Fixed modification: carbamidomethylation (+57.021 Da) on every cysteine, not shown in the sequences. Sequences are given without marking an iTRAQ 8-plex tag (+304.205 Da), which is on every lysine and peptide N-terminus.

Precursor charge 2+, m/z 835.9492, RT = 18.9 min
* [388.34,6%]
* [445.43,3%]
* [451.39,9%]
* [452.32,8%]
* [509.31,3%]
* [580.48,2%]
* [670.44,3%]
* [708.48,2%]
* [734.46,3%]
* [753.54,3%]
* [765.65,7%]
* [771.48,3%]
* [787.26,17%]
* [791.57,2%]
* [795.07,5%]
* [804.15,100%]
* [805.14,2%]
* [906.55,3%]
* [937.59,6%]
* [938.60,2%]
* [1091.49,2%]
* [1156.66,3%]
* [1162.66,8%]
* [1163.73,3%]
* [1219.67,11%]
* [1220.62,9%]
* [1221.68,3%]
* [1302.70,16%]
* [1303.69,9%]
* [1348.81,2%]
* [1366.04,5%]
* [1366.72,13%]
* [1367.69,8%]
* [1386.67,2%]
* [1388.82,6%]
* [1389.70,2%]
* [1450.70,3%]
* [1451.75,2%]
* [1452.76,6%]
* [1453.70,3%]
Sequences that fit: {"M[+15.9949]GPGATAGGAEK": "very strong"}
Molecular formula: C56[13C]14H119N19[15N]2O23S; Mass error: -4.8 ppm; Intensity explained: 24%; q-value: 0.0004; Observed mass: 1669.884 Da
Peak assignments:
* [388.34,6%] [n/a]
* [445.43,3%] [n/a]
* [451.39,9%] [y1]
* [452.32,8%] [b1]
* [509.31,3%] [b2]
* [580.48,2%] [y2]
* [670.44,3%] [n/a]
* [708.48,2%] [y4]
* [734.46,3%] [b5]
* [753.54,3%] [n/a]
* [765.65,7%] [y5]
* [771.48,3%] [n/a]
* [787.26,17%] [n/a]
* [791.57,2%] [n/a]
* [795.07,5%] [n/a]
* [804.15,100%] [n/a]
* [805.14,2%] [n/a]
* [906.55,3%] [b7]
* [937.59,6%] [y7]
* [938.60,2%] [y7 isotope]
* [1091.49,2%] [b10]
* [1156.66,3%] [n/a]
* [1162.66,8%] [y10]
* [1163.73,3%] [y10 isotope]
* [1219.67,11%] [y11]
* [1220.62,9%] [n/a]
* [1221.68,3%] [n/a]
* [1302.70,16%] [n/a]
* [1303.69,9%] [n/a]
* [1348.81,2%] [n/a]
* [1366.04,5%] [n/a]
* [1366.72,13%] [n/a]
* [1367.69,8%] [n/a]
* [1386.67,2%] [n/a]
* [1388.82,6%] [n/a]
* [1389.70,2%] [n/a]
* [1450.70,3%] [n/a]
* [1451.75,2%] [n/a]
* [1452.76,6%] [n/a]
* [1453.70,3%] [n/a]

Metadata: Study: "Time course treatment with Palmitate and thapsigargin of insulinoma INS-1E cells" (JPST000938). Derived from Rattus rattus. Experimental condition: material: INS-1E insulinoma cells; strain: INS-1E. Cleavage enzyme: trypsin. MS2 spectra: CID, acquired on LTQ Orbitrap Velos. Fragments were measured at unit resolution, so match them within 0.5 m/z.